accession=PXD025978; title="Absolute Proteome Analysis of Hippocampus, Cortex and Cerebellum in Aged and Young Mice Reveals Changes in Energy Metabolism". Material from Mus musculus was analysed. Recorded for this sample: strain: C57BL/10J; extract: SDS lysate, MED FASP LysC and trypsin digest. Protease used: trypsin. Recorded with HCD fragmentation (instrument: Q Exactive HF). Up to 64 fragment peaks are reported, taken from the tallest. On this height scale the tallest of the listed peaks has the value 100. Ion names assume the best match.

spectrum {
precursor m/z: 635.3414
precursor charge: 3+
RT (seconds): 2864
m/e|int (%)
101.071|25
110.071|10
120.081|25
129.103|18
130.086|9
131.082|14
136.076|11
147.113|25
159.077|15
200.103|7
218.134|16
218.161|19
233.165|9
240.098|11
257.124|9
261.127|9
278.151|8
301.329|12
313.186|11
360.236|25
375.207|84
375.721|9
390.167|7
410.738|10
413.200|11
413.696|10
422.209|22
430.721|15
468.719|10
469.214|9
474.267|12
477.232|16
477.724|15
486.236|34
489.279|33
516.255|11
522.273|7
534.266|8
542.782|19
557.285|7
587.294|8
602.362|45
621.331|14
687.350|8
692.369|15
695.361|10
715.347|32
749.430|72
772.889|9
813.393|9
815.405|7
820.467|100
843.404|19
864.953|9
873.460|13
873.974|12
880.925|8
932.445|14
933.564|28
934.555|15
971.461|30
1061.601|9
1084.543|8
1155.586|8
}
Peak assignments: y1 = 147.113, y3 = 360.236, y4 = 489.279, y5 = 602.362, y6 = 749.430, y7 = 820.467, y7^2 = 410.738, y8 = 933.564, y9 = 1061.601, y15^2 = 873.460, b2 = 159.077, b5 = 516.255, b6 = 587.294, b7 = 715.347, b8 = 843.404, b8^2 = 422.209, b9 = 971.461, b9^2 = 486.236, b10 = 1084.543, b10^2 = 542.782, b11 = 1155.586, b14^2 = 772.889, y1-18 = 129.103, y1-17 = 130.086, y15-17^2 = 864.953, b8-18^2 = 413.200, b8-17^2 = 413.696, b9-18^2 = 477.232, b9-17^2 = 477.724, b10-17^2 = 534.266, a2 = 131.082, a7 = 687.350, int(AQ) = 200.103, int(QQ) = 257.124, int(QLA) = 313.186, imm(Q) = 101.071, imm(F) = 120.081
Peptide: GTSNRAQQQLAFLEGRK (confidence 0.99)
PTMs: none | Calculated monoisotopic mass: 1903.0024 Da | Precursor error: -0.0 ppm | Matched intensity: 68% | Bond coverage: 12 of 16 | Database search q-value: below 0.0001 | Source protein: Coiled-coil and C2 domain-containing protein 1A (Cc2d1a, Q8K1A6) | Location: 478-494 | Order not shown by the fragments: G1-T2, S3-R5, G15-R16